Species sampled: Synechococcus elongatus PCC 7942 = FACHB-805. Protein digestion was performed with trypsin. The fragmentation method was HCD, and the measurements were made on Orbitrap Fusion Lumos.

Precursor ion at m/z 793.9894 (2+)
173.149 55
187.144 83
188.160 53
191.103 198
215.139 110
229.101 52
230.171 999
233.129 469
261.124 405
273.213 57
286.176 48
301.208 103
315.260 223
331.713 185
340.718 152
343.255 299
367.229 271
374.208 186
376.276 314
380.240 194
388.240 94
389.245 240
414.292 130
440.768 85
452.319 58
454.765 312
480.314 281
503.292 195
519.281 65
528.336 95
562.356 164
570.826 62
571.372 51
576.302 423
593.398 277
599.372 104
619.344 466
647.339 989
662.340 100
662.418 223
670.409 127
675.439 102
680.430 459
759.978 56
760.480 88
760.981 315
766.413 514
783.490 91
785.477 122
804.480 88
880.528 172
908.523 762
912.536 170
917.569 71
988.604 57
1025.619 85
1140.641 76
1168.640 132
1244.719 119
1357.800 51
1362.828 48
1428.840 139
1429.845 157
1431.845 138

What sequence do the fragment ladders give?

The neutral mass calculated from the precursor m/z 793.9894 and charge 2+ is 1585.964 Da.

y ladder from the C-terminus, baseline water + proton = 19.018:
y1 376.276: +357.258 = K(+229.16)
y2 562.356: +186.080 = W
y3 675.439: +113.083 = L/I
y4 804.480: +129.041 = E
y5 917.569: +113.089 = L/I
y6 988.604: +71.035 = A
y? 1244.719: +256.115 = maybe Q + Q
From the final y ion to the full peptide (MH+): 342.25 = L/I with the terminal +229.16

Take a proton (1.007) as the start and read the b series from the N-terminus:
b1 343.255: +342.248 = L/I with the terminal +229.16
b2 414.292: +71.037 = A
b3 528.336: +114.044 = N
b4 599.372: +71.036 = A
b5 670.409: +71.037 = A
b6 783.490: +113.081 = L/I
b7 912.536: +129.046 = E
b8 1025.619: +113.083 = L/I
Between the last b ion and the whole peptide (MH+ - H2O): 543.34 = a mass that would fit K(+229.16) + W

The matched peptide reads [+229.1629]-IANAALELWK[+229.1629] and has a calculated mass of 1585.960 Da. These steps cannot tell L from I.

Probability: 99%
Fragment assignments: cleaved tag (230.171), y1 (376.276), b1 (343.255), a1 (315.260), b7 (912.536), y2 (562.356), b2 (414.292), b5 (670.409), prec-NH3^2 (785.477), y9 (1244.719), b4 (599.372), y3 (675.439), b3 (528.336), b6 (783.490), y4 (804.480), b8 (1025.619), y5 (917.569), y6 (988.604), a4 (571.372)